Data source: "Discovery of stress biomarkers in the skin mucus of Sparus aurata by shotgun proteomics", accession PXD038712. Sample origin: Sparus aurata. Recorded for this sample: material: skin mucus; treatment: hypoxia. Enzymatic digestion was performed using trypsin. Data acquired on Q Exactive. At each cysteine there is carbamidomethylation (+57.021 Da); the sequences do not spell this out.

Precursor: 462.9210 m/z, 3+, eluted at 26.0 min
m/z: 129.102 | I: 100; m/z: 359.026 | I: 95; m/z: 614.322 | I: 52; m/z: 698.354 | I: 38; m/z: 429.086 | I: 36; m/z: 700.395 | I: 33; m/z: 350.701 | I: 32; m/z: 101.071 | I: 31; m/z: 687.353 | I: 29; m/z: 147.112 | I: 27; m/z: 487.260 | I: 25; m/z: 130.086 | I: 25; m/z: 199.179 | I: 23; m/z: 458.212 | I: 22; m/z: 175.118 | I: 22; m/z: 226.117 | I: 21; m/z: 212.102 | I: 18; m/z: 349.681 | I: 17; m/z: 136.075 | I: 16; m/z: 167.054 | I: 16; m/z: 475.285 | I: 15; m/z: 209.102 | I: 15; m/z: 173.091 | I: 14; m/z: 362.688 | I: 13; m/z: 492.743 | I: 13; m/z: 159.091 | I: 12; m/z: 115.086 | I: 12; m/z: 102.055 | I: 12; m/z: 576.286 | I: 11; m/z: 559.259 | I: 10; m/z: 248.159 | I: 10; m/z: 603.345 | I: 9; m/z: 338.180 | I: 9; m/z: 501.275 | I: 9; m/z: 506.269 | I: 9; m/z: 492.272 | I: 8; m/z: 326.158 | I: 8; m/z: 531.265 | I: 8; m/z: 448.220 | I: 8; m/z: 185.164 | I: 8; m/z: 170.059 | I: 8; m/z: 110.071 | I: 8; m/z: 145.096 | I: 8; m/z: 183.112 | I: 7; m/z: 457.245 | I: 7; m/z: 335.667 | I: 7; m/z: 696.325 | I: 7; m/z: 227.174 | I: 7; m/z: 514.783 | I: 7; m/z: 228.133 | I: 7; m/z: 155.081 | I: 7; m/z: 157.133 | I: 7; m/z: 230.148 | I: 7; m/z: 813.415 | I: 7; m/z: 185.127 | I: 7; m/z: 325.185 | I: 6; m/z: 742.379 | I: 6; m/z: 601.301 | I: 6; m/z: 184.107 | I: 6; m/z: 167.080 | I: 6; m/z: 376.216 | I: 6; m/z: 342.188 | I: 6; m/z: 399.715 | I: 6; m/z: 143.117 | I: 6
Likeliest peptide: WRDTKPQVQTK
Confidence in the match: 0.99
Matched intensity: 41%; Cleavages seen: 8 of 10; Source protein: Periplakin (PPL, A0A671V0I1); Precursor neutral mass: 1385.741 Da; Residues whose order the peaks leave open: W1-D3
Ions assigned:
Q immonium 101.071
y1-H2O 129.102
y1-NH3 130.086
y1 147.112
W immonium 159.091
y2-H2O 230.148
y2 248.159
int PQV 325.185
b2-NH3 326.158
b5-NH3++ 335.667
y6-NH3++ 342.188
y6++ 350.701
y3 376.216
b7-NH3++ 448.220
p-NH3+++ 457.245
b3 458.212
y4 475.285
int RDTK 501.275
b8++ 506.269
a4 531.265
b4 559.259
y5 603.345
b5 687.353
y6 700.395